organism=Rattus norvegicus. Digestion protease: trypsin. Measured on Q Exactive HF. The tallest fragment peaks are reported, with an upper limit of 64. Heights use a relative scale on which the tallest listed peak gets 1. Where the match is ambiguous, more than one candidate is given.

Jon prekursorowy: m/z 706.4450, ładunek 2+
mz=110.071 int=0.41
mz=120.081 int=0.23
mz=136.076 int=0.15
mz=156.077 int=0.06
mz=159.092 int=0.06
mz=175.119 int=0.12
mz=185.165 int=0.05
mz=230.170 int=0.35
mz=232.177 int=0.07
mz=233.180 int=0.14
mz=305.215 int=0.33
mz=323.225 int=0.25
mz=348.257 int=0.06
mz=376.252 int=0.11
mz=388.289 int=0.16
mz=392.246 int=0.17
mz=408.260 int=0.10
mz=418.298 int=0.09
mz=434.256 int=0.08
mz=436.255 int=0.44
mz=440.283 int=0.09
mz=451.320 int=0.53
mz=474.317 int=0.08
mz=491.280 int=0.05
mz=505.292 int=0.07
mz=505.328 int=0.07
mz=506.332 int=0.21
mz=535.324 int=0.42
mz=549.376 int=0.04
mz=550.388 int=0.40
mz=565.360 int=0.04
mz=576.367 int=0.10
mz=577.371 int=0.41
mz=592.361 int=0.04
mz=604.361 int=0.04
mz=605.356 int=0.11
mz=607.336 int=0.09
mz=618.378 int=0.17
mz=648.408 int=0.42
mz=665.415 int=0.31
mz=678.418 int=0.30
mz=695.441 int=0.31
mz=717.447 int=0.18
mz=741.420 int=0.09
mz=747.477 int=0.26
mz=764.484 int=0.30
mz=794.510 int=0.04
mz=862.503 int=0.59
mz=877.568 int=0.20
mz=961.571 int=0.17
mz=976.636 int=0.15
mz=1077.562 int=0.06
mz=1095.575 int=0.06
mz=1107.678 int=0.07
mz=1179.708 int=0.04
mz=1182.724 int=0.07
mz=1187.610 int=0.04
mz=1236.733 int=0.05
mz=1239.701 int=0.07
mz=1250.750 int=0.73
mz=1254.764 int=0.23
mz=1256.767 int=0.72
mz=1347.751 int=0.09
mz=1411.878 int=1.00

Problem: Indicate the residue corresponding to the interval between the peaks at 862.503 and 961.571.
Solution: They sit 99.068 apart, and that matches valine (V) (residue mass 99.068).

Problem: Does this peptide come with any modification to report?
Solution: Yes, it is modified: a TMTpro tag on the N-terminus and a TMTpro tag on K7.

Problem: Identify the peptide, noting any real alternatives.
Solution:
  [TMTpro]-MVIVDVK[TMTpro] [firm]

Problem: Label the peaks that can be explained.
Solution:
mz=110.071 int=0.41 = ?
mz=120.081 int=0.23 = ?
mz=136.076 int=0.15 = ?
mz=156.077 int=0.06 = ?
mz=159.092 int=0.06 = ?
mz=175.119 int=0.12 = ?
mz=185.165 int=0.05 = ?
mz=230.170 int=0.35 = ?
mz=232.177 int=0.07 = ?
mz=233.180 int=0.14 = ?
mz=305.215 int=0.33 = tag ion
mz=323.225 int=0.25 = ?
mz=348.257 int=0.06 = ?
mz=376.252 int=0.11 = ?
mz=388.289 int=0.16 = ?
mz=392.246 int=0.17 = ?
mz=408.260 int=0.10 = a(1)
mz=418.298 int=0.09 = ?
mz=434.256 int=0.08 = ?
mz=436.255 int=0.44 = b(1)
mz=440.283 int=0.09 = ?
mz=451.320 int=0.53 = y(1)
mz=474.317 int=0.08 = ?
mz=491.280 int=0.05 = ?
mz=505.292 int=0.07 = ?
mz=505.328 int=0.07 = ?
mz=506.332 int=0.21 = ?
mz=535.324 int=0.42 = b(2)
mz=549.376 int=0.04 = ?
mz=550.388 int=0.40 = y(2)
mz=565.360 int=0.04 = ?
mz=576.367 int=0.10 = ?
mz=577.371 int=0.41 = ?
mz=592.361 int=0.04 = ?
mz=604.361 int=0.04 = ?
mz=605.356 int=0.11 = ?
mz=607.336 int=0.09 = ?
mz=618.378 int=0.17 = ?
mz=648.408 int=0.42 = b(3)
mz=665.415 int=0.31 = y(3)
mz=678.418 int=0.30 = ?
mz=695.441 int=0.31 = ?
mz=717.447 int=0.18 = ?
mz=741.420 int=0.09 = ?
mz=747.477 int=0.26 = b(4)
mz=764.484 int=0.30 = y(4)
mz=794.510 int=0.04 = ?
mz=862.503 int=0.59 = b(5)
mz=877.568 int=0.20 = y(5)
mz=961.571 int=0.17 = b(6)
mz=976.636 int=0.15 = y(6)
mz=1077.562 int=0.06 = ?
mz=1095.575 int=0.06 = ?
mz=1107.678 int=0.07 = ?
mz=1179.708 int=0.04 = ?
mz=1182.724 int=0.07 = ?
mz=1187.610 int=0.04 = ?
mz=1236.733 int=0.05 = ?
mz=1239.701 int=0.07 = ?
mz=1250.750 int=0.73 = ?
mz=1254.764 int=0.23 = ?
mz=1256.767 int=0.72 = ?
mz=1347.751 int=0.09 = ?
mz=1411.878 int=1.00 = prec